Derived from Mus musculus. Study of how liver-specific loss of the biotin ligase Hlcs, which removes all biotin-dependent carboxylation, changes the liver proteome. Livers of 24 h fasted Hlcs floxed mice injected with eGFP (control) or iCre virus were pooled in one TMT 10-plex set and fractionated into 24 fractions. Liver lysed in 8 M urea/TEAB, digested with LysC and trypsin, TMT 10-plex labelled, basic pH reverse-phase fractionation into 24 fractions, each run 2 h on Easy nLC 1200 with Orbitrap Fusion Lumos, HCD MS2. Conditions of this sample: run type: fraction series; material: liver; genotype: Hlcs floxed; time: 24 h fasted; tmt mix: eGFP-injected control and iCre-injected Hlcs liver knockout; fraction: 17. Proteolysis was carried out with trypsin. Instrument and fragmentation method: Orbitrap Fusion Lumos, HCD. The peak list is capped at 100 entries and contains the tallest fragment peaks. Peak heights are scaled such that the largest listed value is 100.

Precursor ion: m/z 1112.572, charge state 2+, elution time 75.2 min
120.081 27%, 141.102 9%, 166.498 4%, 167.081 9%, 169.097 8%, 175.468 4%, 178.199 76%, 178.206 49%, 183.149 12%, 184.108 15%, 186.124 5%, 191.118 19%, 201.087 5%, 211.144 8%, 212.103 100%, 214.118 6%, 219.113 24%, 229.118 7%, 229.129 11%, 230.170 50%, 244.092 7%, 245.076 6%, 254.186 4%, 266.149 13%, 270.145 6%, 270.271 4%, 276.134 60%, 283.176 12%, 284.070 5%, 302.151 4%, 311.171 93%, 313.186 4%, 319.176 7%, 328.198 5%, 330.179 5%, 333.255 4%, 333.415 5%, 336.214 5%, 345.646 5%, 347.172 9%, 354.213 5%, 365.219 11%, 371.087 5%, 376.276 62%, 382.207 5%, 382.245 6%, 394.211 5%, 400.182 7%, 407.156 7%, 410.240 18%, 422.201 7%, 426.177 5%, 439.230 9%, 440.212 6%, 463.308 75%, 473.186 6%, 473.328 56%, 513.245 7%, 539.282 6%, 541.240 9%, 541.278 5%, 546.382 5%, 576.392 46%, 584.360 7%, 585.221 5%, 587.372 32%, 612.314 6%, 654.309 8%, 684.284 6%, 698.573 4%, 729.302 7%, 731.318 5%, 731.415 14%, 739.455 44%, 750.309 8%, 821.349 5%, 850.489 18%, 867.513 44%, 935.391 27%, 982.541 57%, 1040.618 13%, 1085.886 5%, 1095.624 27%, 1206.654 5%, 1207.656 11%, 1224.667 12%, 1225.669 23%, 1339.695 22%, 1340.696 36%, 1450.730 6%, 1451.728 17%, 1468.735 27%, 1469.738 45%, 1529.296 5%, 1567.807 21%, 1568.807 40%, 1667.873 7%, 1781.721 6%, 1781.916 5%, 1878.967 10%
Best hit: AFGAPNVVEDEIDQYLSK[+229.1629]
Est. probability: 99%
Chemical formula: C97[13C]4H155N22[15N]O33 | Share of listed intensity explained: 50% | Bonds covered: 14 of 17 | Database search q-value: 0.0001 | Protein match: Nuclear protein localization protein 4 homolog (Nploc4, P60670) | Residues: 99-116
Peaks accounted for: Imm-F at 120.081; a2 at 191.118; b2 at 219.113; intact tag at 230.170; b3 at 276.134; int. PNV at 311.171; int. NVV at 313.186; a4 at 319.176; b4 at 347.172; y1 at 376.276; int. APNV at 382.207; int. DQY at 407.156; int. PNVV at 410.240; y2 at 463.308; int. VEDE at 473.186; int. PNVVE at 539.282; b6-17 at 541.240; y3 at 576.392; int. PNVVED at 654.309; y4 at 739.455; y5-17 at 850.489; y5 at 867.513; y6 at 982.541; y7 at 1095.624; y8-18 at 1206.654; y8 at 1224.667; y9 at 1339.695; y10-18 at 1450.730; y10 at 1468.735; y10 13C at 1469.738; y11 at 1567.807